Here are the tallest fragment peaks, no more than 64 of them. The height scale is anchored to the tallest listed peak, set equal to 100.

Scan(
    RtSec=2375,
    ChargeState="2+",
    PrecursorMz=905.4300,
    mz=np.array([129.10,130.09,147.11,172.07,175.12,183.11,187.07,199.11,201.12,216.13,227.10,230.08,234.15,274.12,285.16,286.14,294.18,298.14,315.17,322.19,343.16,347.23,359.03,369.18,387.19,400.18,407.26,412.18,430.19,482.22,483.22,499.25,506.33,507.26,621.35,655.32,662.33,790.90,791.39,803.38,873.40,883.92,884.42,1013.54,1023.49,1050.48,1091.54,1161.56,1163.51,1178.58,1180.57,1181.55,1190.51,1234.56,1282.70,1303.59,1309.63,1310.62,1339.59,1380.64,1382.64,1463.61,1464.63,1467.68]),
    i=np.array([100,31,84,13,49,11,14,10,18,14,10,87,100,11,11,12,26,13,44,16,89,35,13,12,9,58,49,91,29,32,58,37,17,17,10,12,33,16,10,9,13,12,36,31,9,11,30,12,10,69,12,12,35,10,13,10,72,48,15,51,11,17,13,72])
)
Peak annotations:
y1 +K 147.11
y2 +S 234.15
y3 +L 347.23
y4 +C[+57.0215] 507.26
y9 1091.54
y10 +S 1178.58
y11 +M 1309.63
y11^2 655.32
y12 +A 1380.64
y13 +S 1467.68
y14^2 +L 790.90
b2 +[+43.0058]-AD 230.08
b3 +L 343.16
b4 +S 430.19
b11 1190.51
b12 +L 1303.59
b13 +C[+57.0215] 1463.61
y1-H2O 129.10
y1-NH3 130.09
y2-H2O 216.13
y10-NH3 1161.56
b4-H2O 412.18
b5-H2O 483.22
a3 315.17
int. LS-H2O 183.11
int. LS 201.12
int. LC[+57.0215] 274.12
int. DLSA 387.19
Top candidate: [+43.0058]-ADLSAMSAERDLC[+57.0215]LSK [firm]
Modified residues: carbamylation on the N-terminus and carbamidomethylation on C13 | Monoisotopic mass: 1808.8397 Da | Precursor error: +3.2 ppm | Intensity explained: 63% | Order taken from the database: A1-D2, A8-D11

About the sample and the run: Biological source: Homo sapiens. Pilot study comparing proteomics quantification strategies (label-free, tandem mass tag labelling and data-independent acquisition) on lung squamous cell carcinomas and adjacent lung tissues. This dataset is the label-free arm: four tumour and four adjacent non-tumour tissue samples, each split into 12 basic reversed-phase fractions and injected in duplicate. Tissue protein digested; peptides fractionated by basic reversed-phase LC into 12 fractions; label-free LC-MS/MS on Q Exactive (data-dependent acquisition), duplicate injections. Experimental condition: material: lung tissue; clinical group: adjacent non-tumor lung; method: label-free LC-MS/MS, Q Exactive, basic reversed-phase fractionation; fraction: bRPLC fraction 12. The proteins were cleaved with trypsin. Precursor fragmentation: HCD.